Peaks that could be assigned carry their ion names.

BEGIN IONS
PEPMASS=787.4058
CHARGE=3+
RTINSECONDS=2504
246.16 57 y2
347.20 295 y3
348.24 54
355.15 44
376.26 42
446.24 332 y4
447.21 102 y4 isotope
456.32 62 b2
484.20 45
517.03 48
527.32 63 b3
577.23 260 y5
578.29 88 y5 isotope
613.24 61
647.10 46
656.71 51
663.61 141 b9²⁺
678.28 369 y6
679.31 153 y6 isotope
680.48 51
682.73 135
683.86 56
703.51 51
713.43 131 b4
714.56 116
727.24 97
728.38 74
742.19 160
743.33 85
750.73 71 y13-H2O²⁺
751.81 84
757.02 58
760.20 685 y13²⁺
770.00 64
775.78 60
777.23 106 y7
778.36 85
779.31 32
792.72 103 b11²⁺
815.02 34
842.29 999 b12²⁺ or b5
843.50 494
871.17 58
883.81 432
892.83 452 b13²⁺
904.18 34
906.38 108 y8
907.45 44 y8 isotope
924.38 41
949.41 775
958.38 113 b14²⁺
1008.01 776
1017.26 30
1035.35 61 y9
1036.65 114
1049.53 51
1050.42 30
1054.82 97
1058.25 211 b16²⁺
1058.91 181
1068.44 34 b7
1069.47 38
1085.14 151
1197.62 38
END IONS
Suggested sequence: [TMT6plex]-LIAWEPEQEEEVTMVTAR 0.99
Molecular formula: C101[13C]4H167N24[15N]O34S
Precursor error: +1.0 ppm
Share of listed intensity explained: 50%
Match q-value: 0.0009
Species: Homo sapiens
Order not shown by the fragments: L1-I2, P6-E7, Q8-E9, A17-R18

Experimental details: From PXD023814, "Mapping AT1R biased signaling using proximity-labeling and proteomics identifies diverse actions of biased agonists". Source species: Homo sapiens. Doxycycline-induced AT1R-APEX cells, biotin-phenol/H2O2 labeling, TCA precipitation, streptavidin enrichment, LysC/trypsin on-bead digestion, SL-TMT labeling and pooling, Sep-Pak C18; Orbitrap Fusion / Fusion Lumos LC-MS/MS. Sample conditions: material: cells (streptavidin-enriched proximity-labeled proteins); genotype: doxycycline-inducible AT1R-APEX overexpression; extract: biotin-streptavidin enrichment; method: TMT multiplexed labeling, Orbitrap. For digestion, trypsin was used. How were the ions fragmented? By CID. Expect fragment mass errors of up to 0.5 m/z.